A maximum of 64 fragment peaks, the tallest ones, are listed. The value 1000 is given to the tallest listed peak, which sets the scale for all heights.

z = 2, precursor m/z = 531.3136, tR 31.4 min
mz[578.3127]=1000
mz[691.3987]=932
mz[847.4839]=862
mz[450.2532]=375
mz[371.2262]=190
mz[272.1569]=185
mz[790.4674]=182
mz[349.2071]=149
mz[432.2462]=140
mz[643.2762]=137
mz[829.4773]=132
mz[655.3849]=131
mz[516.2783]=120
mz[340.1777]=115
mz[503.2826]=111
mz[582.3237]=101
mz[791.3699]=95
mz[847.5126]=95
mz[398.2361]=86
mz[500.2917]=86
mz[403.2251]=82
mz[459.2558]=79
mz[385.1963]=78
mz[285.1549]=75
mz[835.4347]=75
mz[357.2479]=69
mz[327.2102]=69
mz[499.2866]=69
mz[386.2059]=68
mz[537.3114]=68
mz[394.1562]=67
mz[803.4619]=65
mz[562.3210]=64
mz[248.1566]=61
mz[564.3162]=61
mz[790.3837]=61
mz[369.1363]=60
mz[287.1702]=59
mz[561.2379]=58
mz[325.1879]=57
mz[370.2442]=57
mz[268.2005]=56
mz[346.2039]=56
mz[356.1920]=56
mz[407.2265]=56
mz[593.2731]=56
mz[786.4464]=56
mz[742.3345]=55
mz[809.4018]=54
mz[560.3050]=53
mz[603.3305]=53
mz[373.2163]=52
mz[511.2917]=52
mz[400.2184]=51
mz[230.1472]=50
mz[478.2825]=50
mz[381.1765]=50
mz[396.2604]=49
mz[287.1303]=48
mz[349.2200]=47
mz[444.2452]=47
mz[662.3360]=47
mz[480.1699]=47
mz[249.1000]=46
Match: TLGVIGATTTK [99%]
Chemical formula: C46H84N12O16; Calculated mass: 1060.6128 Da; Mass error: -0.2 ppm; Backbone bonds with an ion: 7 of 10; Precursor neutral mass: 1060.613 Da; Stretches of unproven order: T1-L2, G6-A7, T10-K11
Annotation: y2 (248.1566), y3 (349.2071), y4 (450.2532), y6 (578.3127), y7 (691.3987), y7++ (346.2039), y8 (790.4674), y9 (847.4839), b3 (272.1569), b4 (371.2262), y2-H2O (230.1472), y4-H2O (432.2462), y5-H2O (503.2826), y6-H2O (560.3050), y9-H2O (829.4773)

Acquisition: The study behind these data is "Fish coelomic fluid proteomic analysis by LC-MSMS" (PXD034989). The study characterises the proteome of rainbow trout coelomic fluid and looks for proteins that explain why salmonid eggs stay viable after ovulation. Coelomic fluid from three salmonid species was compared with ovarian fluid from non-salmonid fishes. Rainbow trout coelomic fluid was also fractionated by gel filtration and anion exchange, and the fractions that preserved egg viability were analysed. Protease: trypsin. The instrument in this experiment was timsTOF Pro.